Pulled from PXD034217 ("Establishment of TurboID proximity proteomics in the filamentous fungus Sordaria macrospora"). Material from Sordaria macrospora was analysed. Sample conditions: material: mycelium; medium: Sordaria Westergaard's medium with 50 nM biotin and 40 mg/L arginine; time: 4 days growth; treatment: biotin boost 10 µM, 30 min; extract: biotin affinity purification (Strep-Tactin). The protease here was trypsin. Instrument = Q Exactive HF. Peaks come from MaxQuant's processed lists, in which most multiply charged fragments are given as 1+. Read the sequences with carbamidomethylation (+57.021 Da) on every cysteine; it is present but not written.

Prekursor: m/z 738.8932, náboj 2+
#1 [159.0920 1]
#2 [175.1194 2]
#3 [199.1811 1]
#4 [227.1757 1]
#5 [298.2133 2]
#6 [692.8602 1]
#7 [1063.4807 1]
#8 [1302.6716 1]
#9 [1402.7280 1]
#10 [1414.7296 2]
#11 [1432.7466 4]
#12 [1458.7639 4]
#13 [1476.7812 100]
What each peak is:
175.1194 y1
199.1811 a2
227.1757 b2
298.2133 b3
1063.4807 y10-NH3
1302.6716 b13
1476.7812 parent
Call: LLAVGPLSENTGQR with a sodium ion in place of a proton (+21.982 Da) (unlocalised) [40%]